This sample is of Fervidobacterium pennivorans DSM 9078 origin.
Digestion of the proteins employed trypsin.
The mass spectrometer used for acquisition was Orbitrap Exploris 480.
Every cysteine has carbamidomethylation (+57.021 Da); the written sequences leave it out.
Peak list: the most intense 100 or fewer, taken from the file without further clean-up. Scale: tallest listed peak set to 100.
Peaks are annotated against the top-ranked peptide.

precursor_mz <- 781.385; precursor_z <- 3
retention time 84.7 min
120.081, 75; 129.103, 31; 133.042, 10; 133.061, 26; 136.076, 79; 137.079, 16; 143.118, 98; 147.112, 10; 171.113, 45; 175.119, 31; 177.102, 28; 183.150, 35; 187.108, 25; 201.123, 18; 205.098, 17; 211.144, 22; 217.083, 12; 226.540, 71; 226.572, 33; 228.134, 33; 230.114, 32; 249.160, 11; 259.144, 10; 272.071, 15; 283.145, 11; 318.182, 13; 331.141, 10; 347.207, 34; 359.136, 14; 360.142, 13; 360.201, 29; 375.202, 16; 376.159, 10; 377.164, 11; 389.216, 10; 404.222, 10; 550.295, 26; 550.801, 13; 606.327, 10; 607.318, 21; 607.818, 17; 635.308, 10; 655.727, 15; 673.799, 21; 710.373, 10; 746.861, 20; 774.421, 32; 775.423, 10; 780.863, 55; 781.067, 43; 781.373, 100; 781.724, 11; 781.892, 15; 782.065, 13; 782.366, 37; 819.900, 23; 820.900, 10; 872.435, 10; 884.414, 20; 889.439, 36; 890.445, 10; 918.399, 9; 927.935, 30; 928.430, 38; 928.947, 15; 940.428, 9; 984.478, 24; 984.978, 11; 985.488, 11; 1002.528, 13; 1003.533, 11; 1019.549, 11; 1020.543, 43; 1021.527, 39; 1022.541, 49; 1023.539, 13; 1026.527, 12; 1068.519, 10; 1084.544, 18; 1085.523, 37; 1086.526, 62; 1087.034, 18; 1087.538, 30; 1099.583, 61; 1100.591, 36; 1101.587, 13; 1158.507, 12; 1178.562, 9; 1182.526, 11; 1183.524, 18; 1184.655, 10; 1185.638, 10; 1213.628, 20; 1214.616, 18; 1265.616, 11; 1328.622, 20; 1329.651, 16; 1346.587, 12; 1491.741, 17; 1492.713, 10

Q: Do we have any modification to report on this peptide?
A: No, nothing to report.

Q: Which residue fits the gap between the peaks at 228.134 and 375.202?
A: For a gap of 147.068, the match is phenylalanine (F), with residue mass 147.068.

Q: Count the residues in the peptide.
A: 21 residues long.

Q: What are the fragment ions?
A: 175.12 = y1, 360.20 = y3, 774.42 = y7, 889.44 = y8, 1002.53 = y9, 1099.58 = y10, 550.30 = y10^2, 1213.63 = y11, 607.32 = y11^2, 1491.74 = y13, 819.90 = y14^2, 884.41 = y15^2, 927.94 = y16^2, 984.48 = y17^2, 1086.53 = y19^2, 171.11 = b2, 228.13 = b3, 375.20 = b4, 872.44 = y8-17, 143.12 = a2, 347.21 = a4, 177.10 = int(GF-28), 183.15 = int(PI-28), 201.12 = int(LS), 205.10 = int(GF), 211.14 = int(PI), 217.08 = int(SE), 318.18 = int(GFL), 120.08 = F immonium, 136.08 = Y immonium, 137.08 = Y immonium M+1, 550.80 = y10^2 M+1, 607.82 = y11^2 M+1, 775.42 = y7 M+1, 890.45 = y8 M+1, 928.43 = y16^2 M+1, 984.98 = y17^2 M+1, 985.49 = y17^2 M+2, 1003.53 = y9 M+1, 1087.03 = y19^2 M+1, 1087.54 = y19^2 M+2, 1100.59 = y10 M+1, 1101.59 = y10 M+2

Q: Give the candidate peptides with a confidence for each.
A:
  AVGFLSEFYDNPIDNATKGQR, probability 99%

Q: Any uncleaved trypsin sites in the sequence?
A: 1, namely after K18.